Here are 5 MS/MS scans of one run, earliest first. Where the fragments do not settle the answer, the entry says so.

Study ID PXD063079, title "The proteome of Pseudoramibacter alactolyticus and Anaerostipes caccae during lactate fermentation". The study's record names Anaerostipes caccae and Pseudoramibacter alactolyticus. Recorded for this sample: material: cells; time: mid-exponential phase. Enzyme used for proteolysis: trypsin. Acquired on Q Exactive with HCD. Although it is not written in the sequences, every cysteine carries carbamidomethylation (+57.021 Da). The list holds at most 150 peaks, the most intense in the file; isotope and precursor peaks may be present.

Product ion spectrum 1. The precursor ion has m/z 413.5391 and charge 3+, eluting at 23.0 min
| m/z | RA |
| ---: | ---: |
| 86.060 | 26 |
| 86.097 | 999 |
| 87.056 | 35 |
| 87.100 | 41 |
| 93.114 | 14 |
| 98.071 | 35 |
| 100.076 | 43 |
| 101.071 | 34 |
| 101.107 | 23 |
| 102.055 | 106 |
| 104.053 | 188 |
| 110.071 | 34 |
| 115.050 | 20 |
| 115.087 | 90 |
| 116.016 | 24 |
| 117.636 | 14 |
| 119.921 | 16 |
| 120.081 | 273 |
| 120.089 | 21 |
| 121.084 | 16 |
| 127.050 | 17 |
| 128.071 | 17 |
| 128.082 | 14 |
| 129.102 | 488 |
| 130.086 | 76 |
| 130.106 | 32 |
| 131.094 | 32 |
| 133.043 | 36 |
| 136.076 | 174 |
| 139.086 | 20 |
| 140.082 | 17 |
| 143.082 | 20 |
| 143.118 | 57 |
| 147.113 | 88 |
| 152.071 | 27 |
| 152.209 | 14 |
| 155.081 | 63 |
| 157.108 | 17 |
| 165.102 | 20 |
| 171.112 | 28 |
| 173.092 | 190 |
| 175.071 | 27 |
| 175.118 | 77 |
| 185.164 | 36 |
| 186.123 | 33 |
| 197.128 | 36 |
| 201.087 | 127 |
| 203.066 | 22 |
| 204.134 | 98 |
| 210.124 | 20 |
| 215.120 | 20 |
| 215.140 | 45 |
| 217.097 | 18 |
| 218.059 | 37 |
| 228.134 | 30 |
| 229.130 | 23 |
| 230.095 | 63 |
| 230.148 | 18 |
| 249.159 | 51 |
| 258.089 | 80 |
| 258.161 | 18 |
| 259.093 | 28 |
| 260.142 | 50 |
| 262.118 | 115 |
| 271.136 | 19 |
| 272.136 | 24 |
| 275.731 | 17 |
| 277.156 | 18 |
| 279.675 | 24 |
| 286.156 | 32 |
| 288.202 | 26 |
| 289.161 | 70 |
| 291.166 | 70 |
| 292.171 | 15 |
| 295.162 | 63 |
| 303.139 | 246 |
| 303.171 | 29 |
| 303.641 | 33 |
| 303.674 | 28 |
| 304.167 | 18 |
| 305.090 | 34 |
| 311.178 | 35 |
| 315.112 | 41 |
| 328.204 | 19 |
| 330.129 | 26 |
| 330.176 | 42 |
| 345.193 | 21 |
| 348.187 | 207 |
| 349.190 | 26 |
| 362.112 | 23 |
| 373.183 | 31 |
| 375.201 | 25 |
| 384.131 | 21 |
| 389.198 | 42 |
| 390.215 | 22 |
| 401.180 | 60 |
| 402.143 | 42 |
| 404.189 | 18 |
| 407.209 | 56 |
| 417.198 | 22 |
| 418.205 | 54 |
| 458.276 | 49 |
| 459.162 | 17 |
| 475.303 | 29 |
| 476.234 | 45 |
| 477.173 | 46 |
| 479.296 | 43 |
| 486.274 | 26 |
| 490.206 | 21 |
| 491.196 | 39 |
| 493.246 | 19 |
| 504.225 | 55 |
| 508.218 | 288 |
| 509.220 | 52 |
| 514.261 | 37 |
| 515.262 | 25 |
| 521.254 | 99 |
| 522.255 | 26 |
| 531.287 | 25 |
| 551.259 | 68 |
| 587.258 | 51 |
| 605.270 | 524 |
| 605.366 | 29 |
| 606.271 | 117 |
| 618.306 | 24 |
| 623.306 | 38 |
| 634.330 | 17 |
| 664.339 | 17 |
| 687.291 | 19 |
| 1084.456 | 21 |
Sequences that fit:
#1 MKFNIPCGSGK - confident, 99%
Error: +0.6 ppm; Bond coverage: 9 of 10; Neutral mass: 1237.595 Da
Peak labels:
- 86.097: imm(L/I)
- 605.270: y6
- 129.102: y1-H2O
- 508.218: y5
- 120.081: imm(F)
- 303.139: y6 2+
- 348.187: y4
- 104.053: imm(M)
- 606.271: y6 iso1
- 262.118: int(FN)
- 521.254: b4
- 204.134: y2
- 147.113: y1
- 258.089: int(PC)
- 130.086: y1-NH3
- 291.166: y3
- 230.095: int(PC-CO)
- 407.209: b3
- 504.225: b4-NH3
- 509.220: y5 iso1
- 587.258: y6-H2O
- 260.142: b2
- 402.143: int(PCGS)
- 330.176: y4-H2O
- 389.198: b3-H2O
- 87.100: imm(L/I) iso1
- 315.112: int(PCG)
- 491.196: y5-NH3
- 218.059: int(CG)
- 133.043: imm(C(cam))
- 87.056: imm(N)
- 305.090: int(CGS)
- 303.641: y6 2+ iso1
- 186.123: y2-H2O
- 130.106: y1-H2O iso1
- 228.134: int(NI)
- 259.093: int(PC) iso1
- 349.190: y4 iso1
- 522.255: b4 iso1
- 375.201: int(FNI)
- 101.107: imm(K)
- 362.112: int(CGSG)
- 390.215: int(KFN)
- 490.206: y5-H2O
- 459.162: int(PCGSG)
- 121.084: imm(F) iso1
- 292.171: y3 iso1

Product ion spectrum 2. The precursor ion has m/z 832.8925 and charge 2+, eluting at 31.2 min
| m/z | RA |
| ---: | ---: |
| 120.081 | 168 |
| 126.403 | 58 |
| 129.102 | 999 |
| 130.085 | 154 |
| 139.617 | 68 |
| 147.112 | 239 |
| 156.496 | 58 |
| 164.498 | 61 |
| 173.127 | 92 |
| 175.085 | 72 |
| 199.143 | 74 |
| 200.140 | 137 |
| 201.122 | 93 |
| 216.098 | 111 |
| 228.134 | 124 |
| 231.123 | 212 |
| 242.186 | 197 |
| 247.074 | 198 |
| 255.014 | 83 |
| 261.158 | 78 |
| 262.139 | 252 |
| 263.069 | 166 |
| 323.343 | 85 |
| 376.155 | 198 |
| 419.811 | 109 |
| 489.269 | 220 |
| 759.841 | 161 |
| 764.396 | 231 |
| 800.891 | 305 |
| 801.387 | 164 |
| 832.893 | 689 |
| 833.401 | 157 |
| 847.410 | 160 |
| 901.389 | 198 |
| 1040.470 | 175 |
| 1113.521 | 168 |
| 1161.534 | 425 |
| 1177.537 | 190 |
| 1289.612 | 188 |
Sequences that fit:
#1 M(ox)DLKHEMFQNLDK - leaning, 65%
#2 MDLKHEM(ox)FQNLDK - doubtful, 30%
Same sequence; the site is what is uncertain.
Neutral mass: 1663.770 Da
Peak labels, taking the likeliest candidate:
- 129.102: y1-H2O
- 832.893: precursor 2+
- 1161.534: y9
- 800.891: precursor-CH4SO 2+
- 262.139: y2
- 147.112: y1
- 764.396: y6
- 489.269: y4
- 376.155: b3
- 901.389: b7
- 1289.612: y10
- 120.081: imm(F)
- 263.069: b2
- 801.387: precursor-CH4SO 2+ iso1
- 759.841: b12 2+
- 833.401: precursor 2+ iso1
- 130.085: y1-NH3

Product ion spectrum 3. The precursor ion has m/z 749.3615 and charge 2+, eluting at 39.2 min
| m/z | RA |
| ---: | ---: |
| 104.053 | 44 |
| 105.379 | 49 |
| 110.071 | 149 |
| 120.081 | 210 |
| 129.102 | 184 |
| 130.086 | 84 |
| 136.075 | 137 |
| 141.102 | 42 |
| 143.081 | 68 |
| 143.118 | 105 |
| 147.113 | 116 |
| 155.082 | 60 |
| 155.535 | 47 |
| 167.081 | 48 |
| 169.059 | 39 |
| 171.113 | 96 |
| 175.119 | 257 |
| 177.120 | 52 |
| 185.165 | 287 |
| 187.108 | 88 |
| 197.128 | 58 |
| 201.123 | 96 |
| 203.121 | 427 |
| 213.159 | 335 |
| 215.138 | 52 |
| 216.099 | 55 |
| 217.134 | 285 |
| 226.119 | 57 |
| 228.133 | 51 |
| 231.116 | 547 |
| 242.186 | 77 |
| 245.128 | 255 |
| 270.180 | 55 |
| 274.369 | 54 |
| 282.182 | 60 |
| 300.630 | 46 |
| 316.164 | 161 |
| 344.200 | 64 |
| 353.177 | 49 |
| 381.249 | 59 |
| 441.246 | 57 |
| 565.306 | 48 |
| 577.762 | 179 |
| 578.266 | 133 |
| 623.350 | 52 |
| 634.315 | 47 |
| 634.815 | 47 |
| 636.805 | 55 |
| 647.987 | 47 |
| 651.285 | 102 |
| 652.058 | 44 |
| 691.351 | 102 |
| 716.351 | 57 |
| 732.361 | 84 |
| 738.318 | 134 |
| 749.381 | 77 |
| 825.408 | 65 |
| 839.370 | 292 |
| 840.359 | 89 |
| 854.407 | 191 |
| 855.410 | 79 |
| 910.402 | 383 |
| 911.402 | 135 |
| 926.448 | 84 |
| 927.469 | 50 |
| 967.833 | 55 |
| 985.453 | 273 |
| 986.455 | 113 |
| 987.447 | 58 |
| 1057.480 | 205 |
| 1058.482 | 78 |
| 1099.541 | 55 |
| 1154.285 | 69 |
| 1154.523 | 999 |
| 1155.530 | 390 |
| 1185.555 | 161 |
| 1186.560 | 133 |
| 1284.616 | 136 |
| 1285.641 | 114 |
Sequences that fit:
#1 MVIPFATSGSSGMGR - confident, 99%
Error: -2.1 ppm; Bond coverage: 8 of 14; Neutral mass: 1496.708 Da
Peak labels:
- 1154.523: y12
- 231.116: b2
- 203.121: a2
- 1155.530: y12 iso1
- 910.402: y10
- 213.159: int(VI)
- 839.370: y9
- 185.165: int(VI-CO)
- 217.134: int(PF-CO)
- 175.119: y1
- 245.128: int(PF)
- 120.081: imm(F)
- 1057.480: y11
- 577.762: y12 2+
- 316.164: int(PFA)
- 911.402: y10 iso1
- 738.318: y8
- 578.266: y12 2+ iso1
- 651.285: y7
- 1058.482: y11 iso1
- 344.200: b3
- 441.246: b4
- 634.815: y13 2+ iso1
- 634.315: y13 2+
- 104.053: imm(M)

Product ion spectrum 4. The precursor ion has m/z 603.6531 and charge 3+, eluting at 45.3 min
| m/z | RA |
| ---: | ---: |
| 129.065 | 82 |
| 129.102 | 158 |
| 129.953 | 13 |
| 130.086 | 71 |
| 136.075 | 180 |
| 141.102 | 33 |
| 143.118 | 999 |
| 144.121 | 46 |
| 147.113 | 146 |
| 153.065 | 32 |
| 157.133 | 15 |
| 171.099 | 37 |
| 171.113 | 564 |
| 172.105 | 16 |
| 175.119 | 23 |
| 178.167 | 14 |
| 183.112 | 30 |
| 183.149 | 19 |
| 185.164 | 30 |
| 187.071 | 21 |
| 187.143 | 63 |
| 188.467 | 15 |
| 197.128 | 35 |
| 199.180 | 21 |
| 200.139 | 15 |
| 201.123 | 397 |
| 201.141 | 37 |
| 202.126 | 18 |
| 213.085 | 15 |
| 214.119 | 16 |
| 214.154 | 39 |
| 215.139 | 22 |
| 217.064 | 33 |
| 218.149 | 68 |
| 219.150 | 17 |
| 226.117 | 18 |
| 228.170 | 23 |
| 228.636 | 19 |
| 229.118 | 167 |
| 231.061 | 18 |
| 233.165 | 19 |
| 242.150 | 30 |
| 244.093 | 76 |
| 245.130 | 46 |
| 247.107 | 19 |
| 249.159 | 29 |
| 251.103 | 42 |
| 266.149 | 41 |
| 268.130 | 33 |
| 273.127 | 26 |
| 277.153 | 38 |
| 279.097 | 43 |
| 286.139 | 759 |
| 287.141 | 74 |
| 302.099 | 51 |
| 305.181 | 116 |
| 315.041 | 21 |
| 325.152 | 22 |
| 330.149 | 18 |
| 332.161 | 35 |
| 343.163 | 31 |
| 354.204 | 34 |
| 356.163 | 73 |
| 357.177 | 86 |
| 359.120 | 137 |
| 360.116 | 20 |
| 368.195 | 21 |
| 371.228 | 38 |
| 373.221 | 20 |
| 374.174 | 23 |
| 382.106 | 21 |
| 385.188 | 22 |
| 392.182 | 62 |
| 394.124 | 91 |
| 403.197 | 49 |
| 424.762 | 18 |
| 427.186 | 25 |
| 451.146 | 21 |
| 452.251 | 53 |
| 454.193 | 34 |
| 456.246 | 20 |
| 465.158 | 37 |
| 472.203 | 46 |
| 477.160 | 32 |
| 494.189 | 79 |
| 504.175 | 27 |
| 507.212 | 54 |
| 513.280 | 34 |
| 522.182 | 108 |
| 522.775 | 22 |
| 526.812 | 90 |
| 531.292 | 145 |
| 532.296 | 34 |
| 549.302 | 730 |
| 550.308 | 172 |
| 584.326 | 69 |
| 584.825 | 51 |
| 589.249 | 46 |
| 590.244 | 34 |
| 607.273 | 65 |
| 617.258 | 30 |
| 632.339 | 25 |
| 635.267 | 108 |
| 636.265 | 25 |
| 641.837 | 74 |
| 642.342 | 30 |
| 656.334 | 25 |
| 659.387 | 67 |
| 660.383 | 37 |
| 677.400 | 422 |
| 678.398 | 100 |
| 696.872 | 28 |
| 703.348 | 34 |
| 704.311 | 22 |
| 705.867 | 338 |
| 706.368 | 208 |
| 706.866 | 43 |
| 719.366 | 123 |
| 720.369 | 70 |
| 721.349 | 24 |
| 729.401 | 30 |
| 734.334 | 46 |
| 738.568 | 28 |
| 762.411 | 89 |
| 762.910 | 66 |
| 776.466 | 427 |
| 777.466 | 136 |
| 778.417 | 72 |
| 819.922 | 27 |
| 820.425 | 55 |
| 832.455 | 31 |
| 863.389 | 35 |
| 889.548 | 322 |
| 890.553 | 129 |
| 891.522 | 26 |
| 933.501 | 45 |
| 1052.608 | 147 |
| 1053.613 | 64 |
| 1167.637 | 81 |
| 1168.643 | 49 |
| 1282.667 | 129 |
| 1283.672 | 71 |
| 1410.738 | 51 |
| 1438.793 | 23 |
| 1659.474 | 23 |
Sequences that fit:
#1 GLDLGADDYLVKPFSAK - confident, 99%
Error: +1.0 ppm; Bond coverage: 15 of 16; Neutral mass: 1807.937 Da
Peak labels:
- 143.118: a2
- 286.139: b3
- 549.302: y5
- 171.113: b2
- 776.466: y7
- 677.400: y6
- 201.123: y2-NH3
- 705.867: y13 2+
- 889.548: y8
- 706.368: y13 2+ iso1
- 136.075: imm(Y)
- 550.308: y5 iso1
- 229.118: int(LD)
- 129.102: y1-H2O
- 1052.608: y9
- 147.113: y1
- 531.292: y5-H2O
- 359.120: int(GADD)
- 777.466: y7 iso1
- 1282.667: y11
- 890.553: y8 iso1
- 305.181: y3
- 678.398: y6 iso1
- 394.124: int(DDY)
- 526.812: y9 2+
- 762.411: y14 2+
- 357.177: int(DLGA)
- 129.065: int(GA)
- 1167.637: y10
- 244.093: int(GAD)
- 641.837: y11 2+
- 287.141: b3 iso1
- 130.086: y1-NH3
- 1283.672: y11 iso1
- 584.326: y10 2+
- 218.149: y2
- 659.387: y6-H2O
- 762.910: y14 2+ iso1
- 1053.613: y9 iso1
- 392.182: int(DYL)
- 507.212: int(DDYL)
- 452.251: y4
- 302.099: int(ADD)
- 584.825: y10 2+ iso1
- 1410.738: y13
- 403.197: int(PFSA)
- 1168.643: y10 iso1
- 245.130: int(PF)
- 144.121: a2 iso1
- 279.097: int(DY)
- 706.866: y13 2+ iso2
- 251.103: int(DY-CO)
- 266.149: y5-H2O 2+
- 277.153: int(YL)
- 465.158: int(ADDY)
- 332.161: int(PFS)
- 532.296: y5-H2O iso1
- 268.130: b3-H2O
- 242.150: int(LGA)
- 642.342: y11 2+ iso1
- 249.159: int(YL-CO)
- 819.922: y15 2+
- 228.170: int(VK)
- 187.071: int(AD)
- 373.221: int(KPF)
- 456.246: b5
- 202.126: y2-NH3 iso1
- 231.061: int(DD)
- 219.150: y2 iso1
- 200.139: y2-H2O

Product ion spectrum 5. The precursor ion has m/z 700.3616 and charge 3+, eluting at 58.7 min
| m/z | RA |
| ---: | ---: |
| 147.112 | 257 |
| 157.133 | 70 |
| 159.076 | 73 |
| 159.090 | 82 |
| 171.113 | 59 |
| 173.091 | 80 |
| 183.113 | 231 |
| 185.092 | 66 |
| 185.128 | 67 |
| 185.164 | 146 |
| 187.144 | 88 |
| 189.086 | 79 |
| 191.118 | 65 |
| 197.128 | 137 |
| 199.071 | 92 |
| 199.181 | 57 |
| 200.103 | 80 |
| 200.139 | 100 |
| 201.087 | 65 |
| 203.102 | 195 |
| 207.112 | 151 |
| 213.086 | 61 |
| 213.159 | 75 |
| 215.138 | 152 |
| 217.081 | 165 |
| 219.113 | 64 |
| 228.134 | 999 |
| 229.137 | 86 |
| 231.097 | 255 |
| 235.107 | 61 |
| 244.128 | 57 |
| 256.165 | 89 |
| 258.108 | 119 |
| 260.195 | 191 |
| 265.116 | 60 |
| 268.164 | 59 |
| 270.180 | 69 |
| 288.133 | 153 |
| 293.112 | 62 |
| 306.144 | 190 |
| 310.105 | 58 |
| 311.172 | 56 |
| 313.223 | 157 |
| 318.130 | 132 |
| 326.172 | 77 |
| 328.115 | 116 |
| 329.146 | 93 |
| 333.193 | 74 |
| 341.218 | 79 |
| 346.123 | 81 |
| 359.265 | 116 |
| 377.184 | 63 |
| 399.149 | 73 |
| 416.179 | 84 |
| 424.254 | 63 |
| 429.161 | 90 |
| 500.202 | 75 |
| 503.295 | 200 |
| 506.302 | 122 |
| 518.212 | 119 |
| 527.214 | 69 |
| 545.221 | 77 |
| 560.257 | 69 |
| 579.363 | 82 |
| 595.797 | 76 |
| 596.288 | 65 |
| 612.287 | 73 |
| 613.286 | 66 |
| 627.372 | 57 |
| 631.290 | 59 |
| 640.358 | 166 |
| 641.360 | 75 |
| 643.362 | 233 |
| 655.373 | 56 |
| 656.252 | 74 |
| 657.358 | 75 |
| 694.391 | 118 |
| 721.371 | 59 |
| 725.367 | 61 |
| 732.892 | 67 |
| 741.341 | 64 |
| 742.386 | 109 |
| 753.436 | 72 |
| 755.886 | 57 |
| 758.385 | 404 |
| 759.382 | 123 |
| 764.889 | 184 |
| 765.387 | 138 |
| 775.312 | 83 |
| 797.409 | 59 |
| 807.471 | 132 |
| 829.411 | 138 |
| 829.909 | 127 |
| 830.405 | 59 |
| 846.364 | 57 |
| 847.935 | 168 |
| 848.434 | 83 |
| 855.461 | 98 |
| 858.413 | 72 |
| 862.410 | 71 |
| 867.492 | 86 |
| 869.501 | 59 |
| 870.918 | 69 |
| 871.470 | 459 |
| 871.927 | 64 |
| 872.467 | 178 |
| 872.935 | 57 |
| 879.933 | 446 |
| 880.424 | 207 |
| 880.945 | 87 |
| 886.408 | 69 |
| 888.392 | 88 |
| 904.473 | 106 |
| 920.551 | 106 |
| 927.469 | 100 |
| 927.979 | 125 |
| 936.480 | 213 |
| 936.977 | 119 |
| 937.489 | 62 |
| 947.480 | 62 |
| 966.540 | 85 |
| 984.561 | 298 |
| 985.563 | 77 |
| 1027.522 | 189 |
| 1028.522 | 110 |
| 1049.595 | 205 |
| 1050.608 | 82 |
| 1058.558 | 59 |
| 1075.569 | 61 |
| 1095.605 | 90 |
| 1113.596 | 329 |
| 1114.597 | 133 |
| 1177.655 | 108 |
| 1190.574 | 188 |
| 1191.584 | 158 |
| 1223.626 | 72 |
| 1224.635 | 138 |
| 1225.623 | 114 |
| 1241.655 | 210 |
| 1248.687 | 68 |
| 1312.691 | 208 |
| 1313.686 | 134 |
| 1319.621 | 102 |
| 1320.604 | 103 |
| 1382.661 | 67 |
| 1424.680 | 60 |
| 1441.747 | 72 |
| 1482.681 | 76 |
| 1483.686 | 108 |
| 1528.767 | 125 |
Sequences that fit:
#1 AGVLTESEAQELIDHM(ox)VLK - confident, 99%
Error: +0.6 ppm; Bond coverage: 16 of 18; Neutral mass: 2098.063 Da
Peak labels:
- 228.134: b3
- 871.470: y7
- 879.933: y15 2+
- 758.385: y6
- 1113.596: y9
- 984.561: y8
- 147.112: y1
- 231.097: int(TE)
- 643.362: y5
- 936.480: y16 2+
- 1241.655: y10
- 1312.691: y11
- 1049.595: y9-CH4SO
- 203.102: int(TE-CO)
- 260.195: y2
- 764.889: y13 2+
- 872.467: y7 iso1
- 847.935: y15-CH4SO 2+
- 217.081: int(ES)
- 313.223: a4
- 215.138: int(LT)
- 185.164: int(VL-CO)
- 1224.635: y10-NH3
- 765.387: y13 2+ iso1
- 829.411: y14 2+
- 197.128: int(LT-H2O)
- 1313.686: y11 iso1
- 1114.597: y9 iso1
- 318.130: int(TES)
- 807.471: y7-CH4SO
- 829.909: y14 2+ iso1
- 1528.767: y13
- 759.382: y6 iso1
- 506.302: y4
- 258.108: int(QE)
- 936.977: y16 2+ iso1
- 694.391: y6-CH4SO
- 359.265: y3
- 328.115: int(ESE-H2O)
- 1177.655: y10-CH4SO
- 920.551: y8-CH4SO
- 904.473: y16-CH4SO 2+
- 200.139: a3
- 927.469: y16-H2O 2+
- 329.146: int(EAQ)
- 199.071: int(ES-H2O)
- 187.144: int(LT-CO)
- 229.137: b3 iso1
- 966.540: y8-H2O
- 416.179: int(SEAQ)
- 848.434: y15-CH4SO 2+ iso1
- 579.363: y5-CH4SO
- 346.123: int(ESE)
- 200.103: int(AQ)
- 173.091: int(EA-CO)
- 341.218: b4
- 189.086: int(ES-CO)
- 985.563: y8 iso1
- 213.159: int(VL)
- 1441.747: y12
- 858.413: b9
- 870.918: b16 2+
- 270.180: int(GVL)
- 1248.687: y11-CH4SO
- 732.892: y13-CH4SO 2+
- 201.087: int(EA)
- 424.254: b5-H2O
- 213.086: int(TE-H2O)
- 830.405: y14 2+ iso2
- 797.409: y14-CH4SO 2+
- 721.371: y12 2+
- 755.886: y13-H2O 2+